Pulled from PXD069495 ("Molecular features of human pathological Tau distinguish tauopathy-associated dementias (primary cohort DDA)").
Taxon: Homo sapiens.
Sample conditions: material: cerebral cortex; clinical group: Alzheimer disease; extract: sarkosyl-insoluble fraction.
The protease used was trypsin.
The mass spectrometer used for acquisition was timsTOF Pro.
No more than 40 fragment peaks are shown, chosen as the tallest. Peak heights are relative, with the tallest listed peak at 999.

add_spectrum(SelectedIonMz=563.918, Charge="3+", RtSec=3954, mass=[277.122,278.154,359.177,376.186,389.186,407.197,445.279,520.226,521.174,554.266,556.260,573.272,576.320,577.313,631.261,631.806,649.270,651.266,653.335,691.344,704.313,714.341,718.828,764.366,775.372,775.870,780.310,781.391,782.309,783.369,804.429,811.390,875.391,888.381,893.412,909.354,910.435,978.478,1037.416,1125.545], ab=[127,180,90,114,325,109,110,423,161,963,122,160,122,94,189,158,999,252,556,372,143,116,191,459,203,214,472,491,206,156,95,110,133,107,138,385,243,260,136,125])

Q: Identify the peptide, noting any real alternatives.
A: KMEMEMEQVFEMK (almost certain, 99%)

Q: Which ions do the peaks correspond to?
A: 278.154 [y2] | 376.186 [internal VFE] | 389.186 [b3] | 407.197 [y3] | 520.226 [b4] | 521.174 [internal MEME] | 554.266 [y4] | 631.261 [b5-H2O] | 649.270 [b5] | 653.335 [y5] | 764.366 [y6-NH3] | 780.310 [b6] | 781.391 [y6] | 893.412 [y7-NH3] | 909.354 [b7] | 910.435 [y7] | 1037.416 [b8]
Further peaks fit a co-eluting peptide: AALC(+71.04)HFC(+71.04)IDMLNAK, charge 3, m/z 564.61; its peaks: 445.279 [y4] | 576.320 [y5] | 691.344 [y6] | 714.341 [b6] | 804.429 [y7] | 888.381 [b7] | 978.478 [y8] | 1125.545 [y9]